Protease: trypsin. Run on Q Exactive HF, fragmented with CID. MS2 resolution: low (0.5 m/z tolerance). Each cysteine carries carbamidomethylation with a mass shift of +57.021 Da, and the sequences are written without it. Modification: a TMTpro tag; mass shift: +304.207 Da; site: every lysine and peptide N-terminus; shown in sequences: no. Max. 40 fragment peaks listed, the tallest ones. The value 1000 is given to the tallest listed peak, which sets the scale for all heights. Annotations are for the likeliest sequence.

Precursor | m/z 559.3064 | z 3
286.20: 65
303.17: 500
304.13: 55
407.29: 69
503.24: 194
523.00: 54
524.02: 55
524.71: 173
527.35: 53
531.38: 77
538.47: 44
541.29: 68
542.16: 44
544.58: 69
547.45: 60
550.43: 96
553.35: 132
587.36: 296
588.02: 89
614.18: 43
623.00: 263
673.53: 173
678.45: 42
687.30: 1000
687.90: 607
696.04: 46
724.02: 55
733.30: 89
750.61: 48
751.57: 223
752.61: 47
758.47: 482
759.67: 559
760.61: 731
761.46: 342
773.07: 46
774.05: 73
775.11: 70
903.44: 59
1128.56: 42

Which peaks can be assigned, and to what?
303.17 y2, 503.24 y4, 733.30 y6, 903.44 y8, 1128.56 y10, 523.00 b7^2, 587.36 b8^2, 623.00 b9^2, 687.30 b10^2, 751.57 b11^2, 286.20 y2-NH3, 531.38 b2-NH3, 678.45 b10-H2O^2, 553.35 precursor-H2O^3

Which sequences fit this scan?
{"SRPQGLTEAEQR": 0.99}